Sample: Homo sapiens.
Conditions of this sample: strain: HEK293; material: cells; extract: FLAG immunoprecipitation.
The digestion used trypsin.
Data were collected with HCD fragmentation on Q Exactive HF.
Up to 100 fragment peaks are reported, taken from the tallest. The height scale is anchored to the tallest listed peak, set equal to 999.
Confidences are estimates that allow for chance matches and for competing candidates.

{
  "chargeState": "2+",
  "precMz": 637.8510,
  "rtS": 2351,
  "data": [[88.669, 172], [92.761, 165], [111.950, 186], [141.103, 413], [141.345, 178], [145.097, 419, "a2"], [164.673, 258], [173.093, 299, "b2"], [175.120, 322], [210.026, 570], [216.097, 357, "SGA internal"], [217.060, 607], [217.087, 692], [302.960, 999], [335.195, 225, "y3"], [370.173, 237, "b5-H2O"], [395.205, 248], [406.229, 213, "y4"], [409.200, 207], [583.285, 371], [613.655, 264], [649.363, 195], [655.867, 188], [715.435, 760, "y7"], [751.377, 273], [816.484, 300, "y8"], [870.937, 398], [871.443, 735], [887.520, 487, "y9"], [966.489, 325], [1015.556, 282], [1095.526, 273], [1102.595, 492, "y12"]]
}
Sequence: ATSGAATPVIASTK (confidence 0.90)
PTMs: none; Chemical formula: C54H95N15O20; Calculated mass: 1273.6878 Da; Precursor mass error: -0.3 ppm; Cleavages seen: 6 of 13; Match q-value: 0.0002; Source protein: Zinc finger protein basonuclin-2 (BNC2, Q6ZN30); Stretches of unproven order: A1-T2, S3-A5, P8-I10, S12-K14